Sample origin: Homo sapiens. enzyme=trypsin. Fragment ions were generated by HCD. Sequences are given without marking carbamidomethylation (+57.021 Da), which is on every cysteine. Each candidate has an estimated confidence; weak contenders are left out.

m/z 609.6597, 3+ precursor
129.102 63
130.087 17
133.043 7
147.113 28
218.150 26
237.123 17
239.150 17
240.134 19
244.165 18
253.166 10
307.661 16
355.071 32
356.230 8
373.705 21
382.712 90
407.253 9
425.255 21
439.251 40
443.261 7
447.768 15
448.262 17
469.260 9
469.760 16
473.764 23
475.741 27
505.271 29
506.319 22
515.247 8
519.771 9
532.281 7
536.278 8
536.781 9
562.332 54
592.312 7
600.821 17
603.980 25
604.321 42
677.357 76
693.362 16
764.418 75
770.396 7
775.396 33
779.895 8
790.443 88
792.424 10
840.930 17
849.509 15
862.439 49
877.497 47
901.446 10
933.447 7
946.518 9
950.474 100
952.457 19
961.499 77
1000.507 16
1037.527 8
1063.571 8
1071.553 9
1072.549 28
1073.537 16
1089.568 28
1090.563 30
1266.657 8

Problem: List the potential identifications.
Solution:
1) LRHVGSNLCLDSRTAK [almost certain]

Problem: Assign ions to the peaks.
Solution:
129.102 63 y1-H2O
130.087 17 y1-NH3
133.043 7 C(cam) immonium
147.113 28 y1
218.150 26 y2
237.123 17 none
239.150 17 none
240.134 19 none
244.165 18 none
253.166 10 b2-NH3
307.661 16 none
355.071 32 none
356.230 8 none
373.705 21 b7-H2O^2
382.712 90 b7^2
407.253 9 b3
425.255 21 none
439.251 40 b8^2
443.261 7 none
447.768 15 none
448.262 17 none
469.260 9 none
469.760 16 none
473.764 23 none
475.741 27 y8^2
505.271 29 none
506.319 22 b4
515.247 8 none
519.771 9 none
532.281 7 y9^2
536.278 8 none
536.781 9 none
562.332 54 y5
592.312 7 none
600.821 17 none
603.980 25 prec-NH3^3
604.321 42 none
677.357 76 y6
693.362 16 none
764.418 75 b7
770.396 7 y14-H2O^2
775.396 33 none
779.895 8 none
790.443 88 y7
792.424 10 none
840.930 17 b15^2
849.509 15 a8
862.439 49 none
877.497 47 b8
901.446 10 none
933.447 7 y8-NH3
946.518 9 none
950.474 100 y8
952.457 19 none
961.499 77 none
1000.507 16 none
1037.527 8 b9
1063.571 8 y9
1071.553 9 none
1072.549 28 none
1073.537 16 none
1089.568 28 none
1090.563 30 none
1266.657 8 none

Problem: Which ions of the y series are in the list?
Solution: y1, y2, y5, y6, y7, y8 and y9.

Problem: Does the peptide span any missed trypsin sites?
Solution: 2, C-terminal to R2 and R13.